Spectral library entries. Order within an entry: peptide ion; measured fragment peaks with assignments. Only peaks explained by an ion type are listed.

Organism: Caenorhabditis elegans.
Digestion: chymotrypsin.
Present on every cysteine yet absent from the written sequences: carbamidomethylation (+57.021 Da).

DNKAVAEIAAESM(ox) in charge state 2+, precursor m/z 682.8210
- [912.48,6] b9
- [841.44,11] b8
- [728.36,18] b7
- [599.31,9] b6
- [528.28,14] b5
- [524.20,7] y5
- [453.17,7] y4
- [435.15,7] y4-H2O
- [429.21,25] b4
- [411.20,16] b4-H2O
- [385.21,6] int. AEIA
- [382.13,5] y3
- [371.19,6] int. AVAE
- [364.12,22] y3-H2O
- [358.17,9] b3
- [314.17,6] int. AEI
- [272.12,5] int. AAE
- [253.09,100] y2
- [235.07,14] y2-H2O
- [201.09,10] int. AE
- [189.09,25] y2-CH4SO
- [166.05,64] y1
- [143.08,6] int. AA
Confidence: 99%